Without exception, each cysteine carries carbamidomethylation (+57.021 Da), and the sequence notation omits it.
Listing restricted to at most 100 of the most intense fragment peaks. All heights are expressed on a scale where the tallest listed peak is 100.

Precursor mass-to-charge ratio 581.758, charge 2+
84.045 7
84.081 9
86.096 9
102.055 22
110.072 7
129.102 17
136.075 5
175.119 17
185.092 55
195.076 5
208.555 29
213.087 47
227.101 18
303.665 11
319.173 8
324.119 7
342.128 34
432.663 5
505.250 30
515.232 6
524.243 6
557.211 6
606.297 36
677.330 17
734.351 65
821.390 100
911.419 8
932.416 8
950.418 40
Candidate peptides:
1. DPESGATWSGR [99%]
Intensity explained: 84%; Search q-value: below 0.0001
Fragment annotation: 821.390 [y8]; 734.351 [y7]; 185.092 [a2]; 213.087 [b2]; 950.418 [y9]; 606.297 [y5]; 342.128 [b3]; 505.250 [y4]; 102.055 [Imm-E]; 227.101 [internal PE]; 677.330 [y6]; 175.119 [y1]; 932.416 [y9-18]; 319.173 [y3]; 84.045 [Imm-E-18]; 324.119 [b3-18]; 524.243 [y10(2+)]; 515.232 [y10-18(2+)]; 557.211 [b6]; 195.076 [b2-18]

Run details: The sample analysed here came from Burkholderia sp. H5.7(2011). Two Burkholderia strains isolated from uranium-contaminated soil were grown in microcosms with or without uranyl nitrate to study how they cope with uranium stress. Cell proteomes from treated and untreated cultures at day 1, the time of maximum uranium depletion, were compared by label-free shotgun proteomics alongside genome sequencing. Cleavage enzyme: trypsin. Acquired on Q Exactive.